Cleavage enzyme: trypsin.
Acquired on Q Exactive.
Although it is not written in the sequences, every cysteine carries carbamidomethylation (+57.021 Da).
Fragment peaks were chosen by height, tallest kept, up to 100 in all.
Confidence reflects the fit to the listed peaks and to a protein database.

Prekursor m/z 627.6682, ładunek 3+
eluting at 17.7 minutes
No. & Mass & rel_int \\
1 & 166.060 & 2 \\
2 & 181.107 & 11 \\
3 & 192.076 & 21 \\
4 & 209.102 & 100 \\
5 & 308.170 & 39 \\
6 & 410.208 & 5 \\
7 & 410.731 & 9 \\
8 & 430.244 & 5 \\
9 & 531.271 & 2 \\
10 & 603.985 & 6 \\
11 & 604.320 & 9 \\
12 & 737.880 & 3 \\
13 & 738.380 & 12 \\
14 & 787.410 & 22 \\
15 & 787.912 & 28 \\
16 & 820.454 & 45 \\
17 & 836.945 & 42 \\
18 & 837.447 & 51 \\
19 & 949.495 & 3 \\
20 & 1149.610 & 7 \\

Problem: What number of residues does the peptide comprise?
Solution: 16 amino acid residues.

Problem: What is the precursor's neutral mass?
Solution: 1879.983 Da, i.e. (m/z − 1.00728) × 3.

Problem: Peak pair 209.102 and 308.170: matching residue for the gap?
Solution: Peak-to-peak difference 99.068; matches valine (V), residue mass 99.068.

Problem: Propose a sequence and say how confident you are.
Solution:
  AHVVTSHSLEPHRPWK: 0.99

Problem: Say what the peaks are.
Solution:
b_2: 209.102
y_14^2+ iso1: 837.447
y_6: 820.454
y_14^2+: 836.945
b_3: 308.170
y_13^2+ iso1: 787.912
y_13^2+: 787.410
a_2: 181.107
y_6^2+: 410.731
y_15^3+ iso1: 604.320
y_9: 1149.610
y_15^3+: 603.985
b_8^2+: 410.208
y_3: 430.244
y_7: 949.495
y_12^2+: 737.880
b_10^2+: 531.271